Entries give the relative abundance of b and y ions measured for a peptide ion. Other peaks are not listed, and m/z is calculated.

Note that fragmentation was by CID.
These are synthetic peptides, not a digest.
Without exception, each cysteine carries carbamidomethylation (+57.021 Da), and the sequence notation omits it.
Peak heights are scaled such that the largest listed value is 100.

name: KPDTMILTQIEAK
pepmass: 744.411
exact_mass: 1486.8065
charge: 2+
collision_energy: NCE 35
x: [802.467, 1262.666, 1147.639, 915.551, 1270.671, 1359.719, 689.383, 680.363, 686.354, 799.438, 1046.591, 671.358, 1341.708, 1141.629, 1028.544, 573.270, 341.182, 226.155, 900.486, 460.277, 588.335, 347.193, 571.318, 218.150, 442.230, 574.323, 514.776, 635.839, 450.747, 458.279, 400.223, 345.195]
ab: [100, 97, 89, 80, 80, 74, 73, 62, 56, 43, 41, 41, 36, 36, 32, 30, 25, 25, 24, 24, 20, 16, 16, 12, 11, 11, 5, 3, 3, 2, 2, 1]
ann: ["y(7)", "y(11)", "y(10)", "y(8)", "b(11)", "y(12)", "y(6)", "y(12)^2", "b(6)", "b(7)", "y(9)", "b(12)^2", "b(12)", "b(10)", "b(9)", "b(5)", "b(3)", "b(2)", "b(8)", "y(4)", "y(5)", "y(3)", "b(10)^2", "y(2)", "b(4)", "y(10)^2", "b(9)^2", "b(11)^2", "b(8)^2", "y(8)^2", "b(7)^2", "y(6)^2"]

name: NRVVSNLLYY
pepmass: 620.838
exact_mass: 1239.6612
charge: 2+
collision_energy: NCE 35
x: [530.301, 896.531, 345.145, 783.447, 448.769, 1059.595, 469.288, 458.229, 772.388, 392.227, 670.363, 182.081, 556.320, 571.313, 370.220, 970.524, 271.151, 871.456, 685.356, 1126.625, 335.685]
ab: [100, 66, 36, 13, 13, 11, 10, 5, 4, 3, 2, 2, 2, 2, 1, 1, 1, 1, 1, 1, 1]
ann: ["b(9)^2", "b(8)", "y(2)", "b(7)", "b(8)^2", "b(9)", "b(4)", "y(3)", "y(6)", "b(7)^2", "b(6)", "y(1)", "b(5)", "y(4)", "b(3)", "y(8)", "b(2)", "y(7)", "y(5)", "y(9)", "b(6)^2"]

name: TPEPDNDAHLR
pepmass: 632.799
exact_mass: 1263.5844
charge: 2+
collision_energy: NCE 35
x: [937.449, 469.228, 582.276, 496.299, 328.150, 725.369, 533.749, 769.300, 1066.491, 611.326, 425.203, 425.262, 199.108, 540.230, 840.337, 840.396, 288.203, 1090.480, 977.396, 363.188, 420.702, 654.273, 489.202, 545.744, 1163.544, 306.167]
ab: [100, 34, 33, 25, 18, 13, 13, 12, 12, 12, 8, 8, 7, 6, 6, 6, 5, 5, 2, 2, 1, 1, 1, 1, 1, 1]
ann: ["y(8)", "y(8)^2", "y(10)^2", "y(4)", "b(3)", "y(6)", "y(9)^2", "b(7)", "y(9)", "y(5)", "b(4)", "y(3)", "b(2)", "b(5)", "b(8)", "y(7)", "y(2)", "b(10)", "b(9)", "y(6)^2", "y(7)^2", "b(6)", "b(9)^2", "b(10)^2", "y(10)", "y(5)^2"]

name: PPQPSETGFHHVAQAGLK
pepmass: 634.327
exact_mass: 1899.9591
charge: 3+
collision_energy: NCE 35
x: [789.905, 608.281, 686.420, 587.351, 412.243, 823.478, 821.392, 539.751, 1078.495, 877.934, 657.815, 480.772, 902.460, 941.436, 792.881, 693.333, 323.171, 757.363, 582.817, 388.255, 741.378, 554.307, 516.314, 794.368, 960.537, 507.256, 853.934, 697.862, 260.197, 317.218, 737.346, 195.113, 1265.675, 420.224, 1314.623, 1215.554, 1164.627, 1578.802, 1385.660, 1107.606, 294.179, 636.299, 1394.718]
ab: [100, 39, 38, 37, 33, 30, 28, 27, 24, 21, 18, 18, 17, 16, 8, 7, 7, 7, 5, 5, 5, 4, 4, 4, 4, 3, 3, 3, 3, 3, 1, 1, 1, 1, 1, 1, 1, 1, 1, 1, 1, 1, 1]
ann: ["y(15)^2", "b(11)^2", "y(7)", "y(6)", "y(8)^2", "y(8)", "b(16)^2", "b(10)^2", "b(10)", "b(17)^2", "b(12)^2", "y(9)^2", "y(17)^2", "b(9)", "b(15)^2", "b(13)^2", "b(3)", "b(14)^2", "y(11)^2", "y(4)", "y(14)^2", "y(10)^2", "y(5)", "b(8)", "y(9)", "b(5)", "y(16)^2", "y(13)^2", "y(2)", "y(3)", "b(7)", "b(2)", "y(12)", "b(4)", "b(12)", "b(11)", "y(11)", "y(15)", "b(13)", "y(10)", "y(6)^2", "b(6)", "y(13)"]

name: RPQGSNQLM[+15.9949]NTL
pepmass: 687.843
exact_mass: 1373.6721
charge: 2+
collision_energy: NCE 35
x: [622.296, 881.459, 1028.494, 993.467, 382.220, 768.375, 494.228, 254.161, 1121.526, 514.751, 526.273, 640.316, 439.241, 1142.537, 347.193, 233.150, 441.233, 849.413, 1243.585, 936.445, 735.371, 1218.578]
ab: [100, 20, 20, 17, 16, 8, 7, 6, 6, 5, 4, 4, 3, 3, 3, 2, 2, 1, 1, 1, 1, 1]
ann: ["b(11)^2", "b(8)", "b(9)", "y(9)", "b(3)", "b(7)", "y(4)", "b(2)", "y(10)", "b(9)^2", "b(5)", "b(6)", "b(4)", "b(10)", "y(3)", "y(2)", "b(8)^2", "y(7)", "b(11)", "y(8)", "y(6)", "y(11)"]

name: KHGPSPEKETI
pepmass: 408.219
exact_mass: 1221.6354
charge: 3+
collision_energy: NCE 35
x: [358.695, 402.211, 546.278, 245.647, 716.383, 507.267, 490.287, 495.754, 254.137, 619.330, 266.161, 479.248, 132.102, 431.233, 367.185, 233.150, 302.664, 450.737, 323.183, 803.415, 733.363, 420.235, 210.621, 362.192, 604.320, 133.584, 861.458, 310.169, 957.489, 162.095, 900.467]
ab: [100, 79, 38, 32, 27, 19, 16, 14, 13, 11, 10, 9, 8, 6, 5, 5, 5, 4, 4, 3, 2, 2, 2, 1, 1, 1, 1, 1, 1, 1, 1]
ann: ["y(6)^2", "y(7)^2", "b(10)^2", "y(4)^2", "y(6)", "b(5)", "y(4)", "b(9)^2", "b(5)^2", "y(5)", "b(2)", "y(9)^2", "y(1)", "b(8)^2", "b(7)^2", "y(2)", "b(6)^2", "y(8)^2", "b(3)", "y(7)", "b(7)", "b(4)", "b(4)^2", "y(3)", "b(6)", "b(2)^2", "b(8)", "y(5)^2", "y(9)", "b(3)^2", "y(8)"]